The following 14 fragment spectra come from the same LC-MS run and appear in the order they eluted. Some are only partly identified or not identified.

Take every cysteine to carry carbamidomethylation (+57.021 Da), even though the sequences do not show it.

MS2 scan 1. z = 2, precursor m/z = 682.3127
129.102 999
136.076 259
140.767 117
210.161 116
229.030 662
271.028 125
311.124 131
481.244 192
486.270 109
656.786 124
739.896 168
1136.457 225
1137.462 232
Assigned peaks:
Y immonium: 136.076
y9 13C: 1137.462
y9: 1136.457
y2: 311.124
b2-H2O: 210.161
Top hit: KVTASDKYCYE
Estimated probability: 60%

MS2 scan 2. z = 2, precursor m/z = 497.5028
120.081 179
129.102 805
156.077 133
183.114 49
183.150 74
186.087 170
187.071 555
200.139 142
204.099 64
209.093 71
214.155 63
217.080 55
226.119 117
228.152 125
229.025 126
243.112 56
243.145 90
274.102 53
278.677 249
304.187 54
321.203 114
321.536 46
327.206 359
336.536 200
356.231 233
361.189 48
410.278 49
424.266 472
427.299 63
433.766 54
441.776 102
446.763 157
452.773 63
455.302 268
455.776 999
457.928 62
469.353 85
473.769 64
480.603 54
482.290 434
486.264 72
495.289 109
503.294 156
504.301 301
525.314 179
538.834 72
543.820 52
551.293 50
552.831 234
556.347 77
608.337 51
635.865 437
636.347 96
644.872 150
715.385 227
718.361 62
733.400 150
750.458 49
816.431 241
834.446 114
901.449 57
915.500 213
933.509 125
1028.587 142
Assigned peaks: -
Top hit: no reliable match

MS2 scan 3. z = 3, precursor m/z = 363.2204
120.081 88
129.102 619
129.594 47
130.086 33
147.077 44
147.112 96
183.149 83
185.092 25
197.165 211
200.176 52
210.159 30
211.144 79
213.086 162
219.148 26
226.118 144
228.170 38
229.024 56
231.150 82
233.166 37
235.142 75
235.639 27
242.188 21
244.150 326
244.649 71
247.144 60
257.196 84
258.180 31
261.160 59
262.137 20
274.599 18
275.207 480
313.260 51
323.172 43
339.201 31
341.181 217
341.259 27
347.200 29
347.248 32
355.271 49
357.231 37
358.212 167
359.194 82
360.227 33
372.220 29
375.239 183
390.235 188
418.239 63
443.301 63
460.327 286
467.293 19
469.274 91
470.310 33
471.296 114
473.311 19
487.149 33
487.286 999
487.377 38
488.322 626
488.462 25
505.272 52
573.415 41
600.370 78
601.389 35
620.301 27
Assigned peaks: -
Top hit: no peptide assigned
Seems to contain ions of: KVFLLPDKK, 3+, precursor 363.23. Ions: y1 147.112, b2 228.170, y2 275.207, b3 375.239, y3 390.235, y4 487.286, b4 488.322, y5 600.370

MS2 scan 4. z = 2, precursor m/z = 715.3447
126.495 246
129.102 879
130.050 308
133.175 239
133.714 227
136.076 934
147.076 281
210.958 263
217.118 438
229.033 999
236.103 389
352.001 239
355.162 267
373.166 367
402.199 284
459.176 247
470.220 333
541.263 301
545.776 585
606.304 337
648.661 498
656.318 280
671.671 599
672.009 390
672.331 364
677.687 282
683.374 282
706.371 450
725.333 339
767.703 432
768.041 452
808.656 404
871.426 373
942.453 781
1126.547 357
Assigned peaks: -
Top hit: unknown

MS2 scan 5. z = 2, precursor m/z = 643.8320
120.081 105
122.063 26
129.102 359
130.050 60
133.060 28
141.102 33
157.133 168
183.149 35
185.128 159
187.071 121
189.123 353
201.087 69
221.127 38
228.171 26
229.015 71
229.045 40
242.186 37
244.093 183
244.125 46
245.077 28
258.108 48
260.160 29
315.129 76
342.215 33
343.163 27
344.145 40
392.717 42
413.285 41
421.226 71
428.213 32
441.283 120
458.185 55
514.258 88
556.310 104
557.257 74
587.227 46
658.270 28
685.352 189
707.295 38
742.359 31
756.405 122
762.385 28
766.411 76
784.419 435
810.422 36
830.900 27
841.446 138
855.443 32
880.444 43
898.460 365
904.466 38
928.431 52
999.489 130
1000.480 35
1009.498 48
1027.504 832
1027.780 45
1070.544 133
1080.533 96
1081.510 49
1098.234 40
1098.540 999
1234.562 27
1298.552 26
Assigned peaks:
b11: 1098.540
b10: 1027.504
b7: 784.419
b9: 898.460
y2: 189.123
b6: 685.352
internal GGE: 244.093
internal AL-CO: 157.133
internal AL: 185.128
b8: 841.446
a11: 1070.544
internal GE: 187.071
b4: 441.283
b5: 556.310
b11-H2O: 1080.533
b10++: 514.258
internal GGEA: 315.129
b7-H2O: 766.411
b8++: 421.226
internal EA: 201.087
b11-NH3: 1081.510
internal GEA: 258.108
b10-H2O: 1009.498
b9-H2O: 880.444
b7++: 392.717
a4: 413.285
internal VDE: 344.145
b3: 342.215
y5-H2O: 428.213
y3: 260.160
internal DE: 245.077
internal EVGG: 343.163
b2: 228.171
Top hit: KVNVDEVGGEALG
Estimated probability: 90%

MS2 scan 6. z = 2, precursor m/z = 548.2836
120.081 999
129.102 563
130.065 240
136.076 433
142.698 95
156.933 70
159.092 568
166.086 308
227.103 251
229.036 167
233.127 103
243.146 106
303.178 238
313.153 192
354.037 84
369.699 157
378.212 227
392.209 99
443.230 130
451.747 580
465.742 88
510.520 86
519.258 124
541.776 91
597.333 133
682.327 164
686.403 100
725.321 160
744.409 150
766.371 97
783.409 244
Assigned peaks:
F immonium: 120.081
W immonium: 159.092
y1: 166.086
internal PE: 227.103
b6: 783.409
y2: 313.153
y5: 725.321
b5: 597.333
b2: 243.146
b6++: 392.209
b7++: 465.742
Top hit: KNKPEWFF
Estimated probability: 95%

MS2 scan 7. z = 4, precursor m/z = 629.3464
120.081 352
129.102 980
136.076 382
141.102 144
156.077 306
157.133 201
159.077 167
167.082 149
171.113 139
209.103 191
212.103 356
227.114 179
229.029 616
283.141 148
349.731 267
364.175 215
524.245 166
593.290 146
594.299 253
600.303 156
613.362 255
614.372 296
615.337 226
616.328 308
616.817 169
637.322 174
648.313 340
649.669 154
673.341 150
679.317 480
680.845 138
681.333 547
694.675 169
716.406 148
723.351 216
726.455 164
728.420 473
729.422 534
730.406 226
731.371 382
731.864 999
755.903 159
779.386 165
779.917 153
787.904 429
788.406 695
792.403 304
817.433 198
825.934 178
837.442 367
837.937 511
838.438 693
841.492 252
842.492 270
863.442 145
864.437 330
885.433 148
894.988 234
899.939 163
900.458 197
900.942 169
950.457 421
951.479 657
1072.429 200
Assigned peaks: -
Top hit: unassigned

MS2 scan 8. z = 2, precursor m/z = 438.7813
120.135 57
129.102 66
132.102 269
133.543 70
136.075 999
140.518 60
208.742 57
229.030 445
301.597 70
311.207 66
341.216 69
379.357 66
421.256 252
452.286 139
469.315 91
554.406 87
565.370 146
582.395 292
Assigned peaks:
Y immonium: 136.075
b5: 582.395
y1: 132.102
b5-NH3: 565.370
b4-NH3: 452.286
b4: 469.315
a5: 554.406
internal LLN: 341.216
Top hit: KLLNLYI
Estimated probability: 80%

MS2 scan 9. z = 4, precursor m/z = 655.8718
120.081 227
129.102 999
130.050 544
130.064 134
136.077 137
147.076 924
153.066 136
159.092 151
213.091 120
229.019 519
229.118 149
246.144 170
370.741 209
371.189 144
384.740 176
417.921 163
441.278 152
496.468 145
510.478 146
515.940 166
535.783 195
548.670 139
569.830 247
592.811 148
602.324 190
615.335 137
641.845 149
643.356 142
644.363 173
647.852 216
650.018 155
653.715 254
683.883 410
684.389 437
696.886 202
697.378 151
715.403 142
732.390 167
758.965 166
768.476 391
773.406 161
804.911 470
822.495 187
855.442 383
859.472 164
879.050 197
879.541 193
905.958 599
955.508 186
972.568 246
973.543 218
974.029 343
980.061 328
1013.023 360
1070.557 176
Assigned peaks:
y1: 147.076
y1-NH3: 130.050
b17++: 980.061
b17+++: 653.715
b15++: 879.050
b14++: 822.495
y2: 246.144
y2-NH3: 229.118
b14+++: 548.670
Top hit: KLPVKVPLQRVEQQLSDLDTSVQ
Estimated probability: 60%

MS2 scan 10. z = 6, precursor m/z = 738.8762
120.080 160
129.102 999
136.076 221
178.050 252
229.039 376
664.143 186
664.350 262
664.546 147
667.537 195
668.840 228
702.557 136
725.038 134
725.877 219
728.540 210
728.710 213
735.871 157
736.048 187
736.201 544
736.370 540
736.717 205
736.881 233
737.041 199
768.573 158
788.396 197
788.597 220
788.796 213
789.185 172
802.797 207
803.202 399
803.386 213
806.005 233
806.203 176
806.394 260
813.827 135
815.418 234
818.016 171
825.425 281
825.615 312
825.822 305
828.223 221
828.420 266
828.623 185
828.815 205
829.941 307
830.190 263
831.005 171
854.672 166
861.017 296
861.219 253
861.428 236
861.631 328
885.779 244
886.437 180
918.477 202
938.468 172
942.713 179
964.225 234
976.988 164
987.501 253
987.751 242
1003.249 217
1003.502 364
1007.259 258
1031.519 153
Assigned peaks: -
Top hit: not identified

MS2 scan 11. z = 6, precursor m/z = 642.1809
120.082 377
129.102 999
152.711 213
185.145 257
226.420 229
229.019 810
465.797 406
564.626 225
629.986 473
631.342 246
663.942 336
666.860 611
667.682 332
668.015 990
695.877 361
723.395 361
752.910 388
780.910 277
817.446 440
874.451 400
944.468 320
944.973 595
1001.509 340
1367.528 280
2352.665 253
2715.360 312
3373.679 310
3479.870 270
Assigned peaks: -
Top hit: no reliable match

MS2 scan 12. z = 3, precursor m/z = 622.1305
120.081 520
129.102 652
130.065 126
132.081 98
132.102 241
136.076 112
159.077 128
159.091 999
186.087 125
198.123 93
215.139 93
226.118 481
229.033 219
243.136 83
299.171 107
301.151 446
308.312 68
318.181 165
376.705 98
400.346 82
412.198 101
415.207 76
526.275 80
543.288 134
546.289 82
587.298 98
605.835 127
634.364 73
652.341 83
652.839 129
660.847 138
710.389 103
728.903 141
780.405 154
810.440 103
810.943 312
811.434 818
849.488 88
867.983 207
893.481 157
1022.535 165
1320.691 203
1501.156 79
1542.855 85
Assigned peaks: -
Top hit: no reliable match

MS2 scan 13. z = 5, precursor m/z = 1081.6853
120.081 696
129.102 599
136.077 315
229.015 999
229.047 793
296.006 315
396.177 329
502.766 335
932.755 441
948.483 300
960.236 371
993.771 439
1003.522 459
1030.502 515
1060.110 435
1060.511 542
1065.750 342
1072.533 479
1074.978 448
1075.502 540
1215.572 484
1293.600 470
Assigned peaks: -
Top hit: unknown

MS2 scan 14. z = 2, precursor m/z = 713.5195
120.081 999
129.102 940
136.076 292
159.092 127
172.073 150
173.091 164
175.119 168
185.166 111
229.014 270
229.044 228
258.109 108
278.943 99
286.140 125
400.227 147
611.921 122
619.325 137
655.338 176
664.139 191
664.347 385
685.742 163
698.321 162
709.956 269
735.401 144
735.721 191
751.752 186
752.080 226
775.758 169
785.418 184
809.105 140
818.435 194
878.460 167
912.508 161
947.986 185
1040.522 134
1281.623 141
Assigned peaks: -
Top hit: none found

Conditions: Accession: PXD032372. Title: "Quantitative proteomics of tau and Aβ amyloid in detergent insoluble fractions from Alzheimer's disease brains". Derived from Homo sapiens. 1% sarkosyl extraction of frontal cortex, 100,000g pellet, trypsin or Lys-N digestion, stable isotope labelled standards, label-free LC-MS/MS on Orbitrap. The sample: material: frontal cortex; clinical group: Alzheimer's disease. The proteins were cleaved with Lys-N. Instrument and fragmentation method: Orbitrap Eclipse, HCD.